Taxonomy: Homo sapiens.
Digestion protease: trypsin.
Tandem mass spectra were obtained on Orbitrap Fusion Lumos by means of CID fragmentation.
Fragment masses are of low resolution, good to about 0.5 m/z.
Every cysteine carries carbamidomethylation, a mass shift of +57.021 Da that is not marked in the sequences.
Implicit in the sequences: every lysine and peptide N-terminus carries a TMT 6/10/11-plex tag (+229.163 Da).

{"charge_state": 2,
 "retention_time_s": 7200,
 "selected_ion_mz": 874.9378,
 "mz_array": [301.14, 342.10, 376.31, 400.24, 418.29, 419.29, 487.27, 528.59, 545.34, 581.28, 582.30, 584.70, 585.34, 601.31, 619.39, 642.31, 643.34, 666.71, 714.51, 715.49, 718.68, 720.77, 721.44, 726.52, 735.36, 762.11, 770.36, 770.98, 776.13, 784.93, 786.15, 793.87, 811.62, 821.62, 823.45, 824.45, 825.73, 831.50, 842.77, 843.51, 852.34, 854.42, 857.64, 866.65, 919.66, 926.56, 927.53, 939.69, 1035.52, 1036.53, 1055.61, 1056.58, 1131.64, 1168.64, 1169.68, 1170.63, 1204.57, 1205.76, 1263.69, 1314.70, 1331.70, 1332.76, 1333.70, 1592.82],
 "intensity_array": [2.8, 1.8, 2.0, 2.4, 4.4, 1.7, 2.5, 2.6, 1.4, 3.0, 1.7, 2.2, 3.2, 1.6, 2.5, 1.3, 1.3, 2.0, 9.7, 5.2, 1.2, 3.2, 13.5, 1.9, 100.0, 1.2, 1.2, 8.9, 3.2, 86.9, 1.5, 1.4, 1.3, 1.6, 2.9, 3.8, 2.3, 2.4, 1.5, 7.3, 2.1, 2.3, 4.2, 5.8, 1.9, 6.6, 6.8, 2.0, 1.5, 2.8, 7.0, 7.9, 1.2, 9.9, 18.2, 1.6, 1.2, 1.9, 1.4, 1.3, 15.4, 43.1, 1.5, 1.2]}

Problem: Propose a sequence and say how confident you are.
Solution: QENLPDEIYHVY
Assignment confidence: almost certain, 99%

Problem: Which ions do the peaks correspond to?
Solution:
* 418.29 = y3
* 581.28 = y4
* 823.45 = y6
* 487.27 = b2
* 714.51 = b4
* 926.56 = b6
* 1055.61 = b7
* 1168.64 = b8
* 1331.70 = b9
* 735.36 = b10++
* 400.24 = y3-H2O
* 419.29 = y3 iso1
* 715.49 = b4 iso1

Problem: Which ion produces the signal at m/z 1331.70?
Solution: m/z 1331.70 corresponds to b9, i.e. the first 9 residues (QENLPDEIY), charge 1+.

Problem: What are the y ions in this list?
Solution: y3, y4 and y6.

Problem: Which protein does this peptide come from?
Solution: N-terminal Xaa-Pro-Lys N-methyltransferase 1 (NTMT1, Q9BV86), residues 207 to 218.

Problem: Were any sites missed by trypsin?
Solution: No missed cleavages.